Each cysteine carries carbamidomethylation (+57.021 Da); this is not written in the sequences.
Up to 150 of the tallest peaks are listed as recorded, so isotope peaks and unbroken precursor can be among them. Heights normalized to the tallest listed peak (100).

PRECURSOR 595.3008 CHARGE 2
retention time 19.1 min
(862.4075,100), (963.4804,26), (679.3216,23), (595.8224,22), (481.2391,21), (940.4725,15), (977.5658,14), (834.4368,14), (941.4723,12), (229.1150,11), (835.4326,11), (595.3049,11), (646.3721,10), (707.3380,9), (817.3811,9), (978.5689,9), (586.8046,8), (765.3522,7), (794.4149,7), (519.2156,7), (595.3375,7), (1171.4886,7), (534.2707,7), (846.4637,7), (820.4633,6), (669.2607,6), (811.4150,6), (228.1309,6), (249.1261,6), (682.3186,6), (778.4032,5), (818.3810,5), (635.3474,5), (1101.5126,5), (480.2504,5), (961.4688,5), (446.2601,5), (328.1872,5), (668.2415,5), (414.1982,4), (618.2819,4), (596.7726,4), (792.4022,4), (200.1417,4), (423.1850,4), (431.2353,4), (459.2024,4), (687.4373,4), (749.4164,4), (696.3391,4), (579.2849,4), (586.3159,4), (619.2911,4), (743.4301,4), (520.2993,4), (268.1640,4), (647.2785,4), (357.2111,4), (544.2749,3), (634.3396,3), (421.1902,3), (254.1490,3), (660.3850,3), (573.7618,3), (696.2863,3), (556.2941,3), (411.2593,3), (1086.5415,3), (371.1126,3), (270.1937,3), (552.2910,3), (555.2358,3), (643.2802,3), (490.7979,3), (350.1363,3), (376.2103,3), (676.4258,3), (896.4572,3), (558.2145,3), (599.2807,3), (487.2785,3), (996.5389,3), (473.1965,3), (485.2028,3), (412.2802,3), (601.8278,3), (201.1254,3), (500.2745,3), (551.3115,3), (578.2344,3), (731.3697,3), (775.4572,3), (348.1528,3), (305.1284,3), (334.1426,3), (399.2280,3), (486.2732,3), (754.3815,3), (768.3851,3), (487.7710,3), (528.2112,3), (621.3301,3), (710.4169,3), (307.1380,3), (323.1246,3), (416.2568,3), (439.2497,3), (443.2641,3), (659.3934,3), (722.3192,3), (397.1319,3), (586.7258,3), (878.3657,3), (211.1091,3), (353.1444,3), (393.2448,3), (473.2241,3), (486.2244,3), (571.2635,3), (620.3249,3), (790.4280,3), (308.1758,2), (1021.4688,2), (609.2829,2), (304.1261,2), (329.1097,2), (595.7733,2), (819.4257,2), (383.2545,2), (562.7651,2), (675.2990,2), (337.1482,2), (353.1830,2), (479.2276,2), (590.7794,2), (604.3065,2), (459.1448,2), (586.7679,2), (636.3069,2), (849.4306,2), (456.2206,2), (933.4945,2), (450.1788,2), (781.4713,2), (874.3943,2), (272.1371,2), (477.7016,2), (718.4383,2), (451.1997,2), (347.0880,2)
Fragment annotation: 519.2156 -> y4 | 618.2819 -> y5 +V | 765.3522 -> y6 +F | 862.4075 -> y7 +P | 961.4688 -> y8 +V | 481.2391 -> y8^2 | 229.1150 -> b2 +VE | 328.1872 -> b3 +V | 834.4368 -> b7 | 963.4804 -> b8 +E | 211.1091 -> b2-H2O | 201.1254 -> a2 | 443.2641 -> VPFV internal | 707.3380 -> PFVYEA internal | 835.4326 -> b7+i
Candidate peptides:
- VEVPFVYEAH (prob. 90%)
Modifications: none
Elemental formula: C57H80N12O16
Matched intensity: 29%
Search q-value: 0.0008
Stretches of unproven order: V1-E2, A9-H10

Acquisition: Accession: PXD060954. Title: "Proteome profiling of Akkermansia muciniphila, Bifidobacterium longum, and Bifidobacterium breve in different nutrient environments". Sample: Akkermansia muciniphila ATCC BAA-835. Sample details: strain: ATCC BAA-835; treatment: monoculture; medium: BHI base medium; material: cell pellet; time: 24 h. Proteolysis: trypsin. Spectra were acquired on timsTOF Pro.